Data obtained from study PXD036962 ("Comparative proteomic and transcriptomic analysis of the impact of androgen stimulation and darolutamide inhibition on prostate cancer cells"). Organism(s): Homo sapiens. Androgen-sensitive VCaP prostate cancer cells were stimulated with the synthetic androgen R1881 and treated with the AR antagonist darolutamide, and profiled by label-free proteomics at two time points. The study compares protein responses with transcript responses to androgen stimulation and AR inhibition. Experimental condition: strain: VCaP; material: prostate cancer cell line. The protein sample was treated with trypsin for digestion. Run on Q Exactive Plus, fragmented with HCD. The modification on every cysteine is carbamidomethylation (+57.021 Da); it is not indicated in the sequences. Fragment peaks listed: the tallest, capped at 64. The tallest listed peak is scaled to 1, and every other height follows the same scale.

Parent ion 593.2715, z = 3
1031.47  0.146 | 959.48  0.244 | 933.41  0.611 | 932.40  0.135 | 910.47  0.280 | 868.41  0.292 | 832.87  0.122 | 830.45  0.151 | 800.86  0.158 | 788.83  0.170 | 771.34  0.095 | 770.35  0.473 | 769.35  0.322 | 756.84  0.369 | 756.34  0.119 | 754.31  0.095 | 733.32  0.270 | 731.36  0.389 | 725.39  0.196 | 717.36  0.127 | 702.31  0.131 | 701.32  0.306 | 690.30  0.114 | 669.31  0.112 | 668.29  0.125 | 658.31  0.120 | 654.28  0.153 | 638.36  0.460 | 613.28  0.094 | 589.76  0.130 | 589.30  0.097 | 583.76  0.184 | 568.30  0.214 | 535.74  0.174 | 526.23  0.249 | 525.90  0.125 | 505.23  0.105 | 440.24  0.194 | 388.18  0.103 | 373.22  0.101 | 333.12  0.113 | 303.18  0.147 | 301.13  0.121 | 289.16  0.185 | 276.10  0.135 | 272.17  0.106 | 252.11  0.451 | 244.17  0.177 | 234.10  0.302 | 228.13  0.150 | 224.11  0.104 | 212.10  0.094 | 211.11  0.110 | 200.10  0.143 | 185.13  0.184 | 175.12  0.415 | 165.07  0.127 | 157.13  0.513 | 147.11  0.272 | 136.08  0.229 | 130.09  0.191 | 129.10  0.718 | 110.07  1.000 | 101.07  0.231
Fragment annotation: 175.12: y1 +R, 303.18: y2 +Q, 440.24: y3 +H, 568.30: y4 +Q, 731.36: y5 +Y, 868.41: y6 +H, 1031.47: y7 +Y, 589.76: y8²⁺ +M[Oxidation], 654.28: y9²⁺ +E, 733.32: y11²⁺ +SA, 832.87: y13²⁺ +AQ, 185.13: b2 +LA, 701.32: y11-CH4SO²⁺, 788.83: y12-NH3²⁺, 800.86: y13-CH4SO²⁺, 157.13: a2, 101.07: immonium Q, 110.07: immonium H, 136.08: immonium Y
Suggested sequence: LAQSAEM[Oxidation]YHYQHQR, 99%
Chemical formula: C76H112N24O24S; Calculated mass: 1776.8002 Da; Precursor error: -4.2 ppm; Cleavages seen: 12 of 13; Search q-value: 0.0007; Residues whose order the peaks leave open: S4-A5